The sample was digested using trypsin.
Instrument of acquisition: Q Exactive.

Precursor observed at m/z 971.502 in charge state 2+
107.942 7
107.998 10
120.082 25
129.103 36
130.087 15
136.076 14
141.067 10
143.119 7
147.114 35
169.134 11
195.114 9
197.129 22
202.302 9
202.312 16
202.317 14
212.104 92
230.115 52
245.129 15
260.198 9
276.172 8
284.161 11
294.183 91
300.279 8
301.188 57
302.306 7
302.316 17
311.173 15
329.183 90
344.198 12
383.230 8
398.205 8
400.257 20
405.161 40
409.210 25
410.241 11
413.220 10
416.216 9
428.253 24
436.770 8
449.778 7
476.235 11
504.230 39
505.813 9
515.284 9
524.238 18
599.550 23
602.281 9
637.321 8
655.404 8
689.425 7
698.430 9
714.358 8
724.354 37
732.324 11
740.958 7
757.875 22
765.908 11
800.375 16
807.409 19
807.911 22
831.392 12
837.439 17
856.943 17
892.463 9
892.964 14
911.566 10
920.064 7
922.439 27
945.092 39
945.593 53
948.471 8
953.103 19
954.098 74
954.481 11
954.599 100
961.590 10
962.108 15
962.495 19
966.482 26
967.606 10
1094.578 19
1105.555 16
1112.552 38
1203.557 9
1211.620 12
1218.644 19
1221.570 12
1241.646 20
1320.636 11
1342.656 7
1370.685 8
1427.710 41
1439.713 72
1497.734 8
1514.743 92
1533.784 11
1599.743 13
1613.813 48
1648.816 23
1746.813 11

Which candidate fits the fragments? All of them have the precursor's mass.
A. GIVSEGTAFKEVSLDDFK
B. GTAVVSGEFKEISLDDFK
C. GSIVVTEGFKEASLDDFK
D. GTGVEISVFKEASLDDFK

(B)

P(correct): 99%
Fragment matches:
b3-H2O 212.10
y13 1514.74
y2 294.18
b4 329.18
a4 301.19
b3 230.12
y14 1613.81
y12 1427.71
y6 724.35
y1-H2O 129.10
y1 147.11
y8 966.48
F immonium 120.08
y3 409.21
b5 428.25
b16 1648.82
y13²⁺ 757.88
y14²⁺+i 807.91
y10 1241.65
a5 400.26
y14²⁺ 807.41
p-H2O²⁺ 962.50
y9 1094.58
b12 1218.64
y4 524.24
y15²⁺ 856.94
y7 837.44
b11 1105.56
y1-NH3 130.09
b4-H2O 311.17
y16²⁺+i 892.96
b5-H2O 410.24
b15 1533.78
b2-H2O 141.07
y16²⁺ 892.46
b6 515.28
y11 1370.69
y8-H2O 948.47
y5 637.32
y12²⁺ 714.36
y2-H2O 276.17